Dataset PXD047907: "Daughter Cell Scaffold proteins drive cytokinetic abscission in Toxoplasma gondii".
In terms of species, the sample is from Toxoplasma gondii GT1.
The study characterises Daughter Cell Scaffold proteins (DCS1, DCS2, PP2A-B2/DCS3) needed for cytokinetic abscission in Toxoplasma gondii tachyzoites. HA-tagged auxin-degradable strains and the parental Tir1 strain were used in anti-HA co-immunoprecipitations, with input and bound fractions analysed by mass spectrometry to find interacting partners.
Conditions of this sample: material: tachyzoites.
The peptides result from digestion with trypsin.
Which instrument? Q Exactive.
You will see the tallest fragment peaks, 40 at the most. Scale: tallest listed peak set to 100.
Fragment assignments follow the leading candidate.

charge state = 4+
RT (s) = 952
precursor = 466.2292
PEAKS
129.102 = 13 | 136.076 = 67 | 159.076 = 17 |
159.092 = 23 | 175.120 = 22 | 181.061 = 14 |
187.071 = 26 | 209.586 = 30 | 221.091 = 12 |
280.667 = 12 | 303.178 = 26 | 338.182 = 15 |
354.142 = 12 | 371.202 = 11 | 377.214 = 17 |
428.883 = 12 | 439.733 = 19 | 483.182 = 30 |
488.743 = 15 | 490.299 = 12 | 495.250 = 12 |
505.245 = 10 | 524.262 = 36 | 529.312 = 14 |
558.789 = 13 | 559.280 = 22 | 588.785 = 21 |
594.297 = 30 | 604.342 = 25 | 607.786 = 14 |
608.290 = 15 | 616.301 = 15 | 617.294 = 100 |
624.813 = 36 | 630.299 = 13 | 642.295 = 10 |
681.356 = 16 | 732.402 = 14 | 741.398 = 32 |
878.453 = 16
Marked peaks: y1 (175.120), b4-H2O (354.142), y6++ (371.202), y3 (377.214), y7++ (439.733), b5-H2O (483.182), y4 (490.299), y8-NH3++ (495.250), y9-H2O++ (558.789), y9-NH3++ (559.280), y5 (604.342), y10-NH3++ (616.301), y10++ (624.813), y11++ (681.356), y6 (741.398), y7 (878.453)
First choice: QDAGEINQQHHNLTTR (very strong, 99%)
Precursor mass error: +2.7 ppm
Bond coverage: 8 of 15
Protein: AAA family protein (TGGT1_211690, S7UKM4)
Order not shown by the fragments: Q1-E5, N7-Q9